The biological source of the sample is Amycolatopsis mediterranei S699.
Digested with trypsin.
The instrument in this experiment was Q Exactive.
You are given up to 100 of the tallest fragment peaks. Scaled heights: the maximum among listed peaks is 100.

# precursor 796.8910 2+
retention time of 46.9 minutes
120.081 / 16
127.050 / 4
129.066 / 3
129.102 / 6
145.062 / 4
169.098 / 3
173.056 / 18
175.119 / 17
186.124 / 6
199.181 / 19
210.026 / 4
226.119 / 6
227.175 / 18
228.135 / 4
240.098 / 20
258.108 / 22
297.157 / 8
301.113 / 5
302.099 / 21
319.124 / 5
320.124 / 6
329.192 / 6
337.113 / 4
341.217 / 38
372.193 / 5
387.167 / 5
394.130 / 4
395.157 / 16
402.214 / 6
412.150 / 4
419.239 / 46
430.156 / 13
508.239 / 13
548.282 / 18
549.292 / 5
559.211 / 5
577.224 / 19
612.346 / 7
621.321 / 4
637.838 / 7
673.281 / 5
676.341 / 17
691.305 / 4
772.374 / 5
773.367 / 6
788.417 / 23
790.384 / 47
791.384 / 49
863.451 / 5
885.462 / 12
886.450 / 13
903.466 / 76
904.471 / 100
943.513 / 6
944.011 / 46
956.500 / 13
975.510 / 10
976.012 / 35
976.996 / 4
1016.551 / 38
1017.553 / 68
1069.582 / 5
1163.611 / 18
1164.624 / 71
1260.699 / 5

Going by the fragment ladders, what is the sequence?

The precursor at m/z 796.8910 with charge 2+ has a neutral mass of 1591.767 Da.

Take water plus a proton (19.018) as the start and read the y series from the C-terminus:
y1 175.119: +156.101 = R
y3 419.239: +244.120 = tentatively F + P, or L/I + M, order unknown
y4 548.282: +129.043 = E
y5 676.341: +128.059 = Q
y6 790.384: +114.043 = N
y7 903.466: +113.082 = L/I
y8 1016.551: +113.085 = L/I
y9 1163.611: +147.060 = F
Remainder from the last y ion to MH+: 429.16 = an unread stretch

b series read N-terminus first; origin at a proton (1.007):
b2 173.056: +172.049 = tentatively D + G, order unknown
b3 302.099: +129.043 = E
b4 430.156: +128.057 = Q
b5 577.224: +147.068 = F

These singly charged ions give only part of the sequence: [172.049]EQFLLNQE[244.120]R. Mass does not tell L from I, so L stands for either.

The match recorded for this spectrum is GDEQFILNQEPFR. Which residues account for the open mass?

GD weighs 172.048, for the gap of 172.049.
PF weighs 244.121, for the gap of 244.120.
Peptide mass: 1591.763 Da (calculated).

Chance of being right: 99%
Assignments:
- 175.12: y1
- 419.24: y3
- 548.28: y4
- 676.34: y5
- 790.38: y6
- 903.47: y7
- 1016.55: y8
- 1163.61: y9
- 173.06: b2
- 302.10: b3
- 430.16: b4
- 577.22: b5
- 402.21: y3-NH3
- 772.37: y6-H2O
- 885.46: y7-H2O
- 412.15: b4-H2O
- 559.21: b5-H2O
- 673.28: b6-NH3
- 145.06: a2
- 341.22: internal ILN
- 120.08: immonium F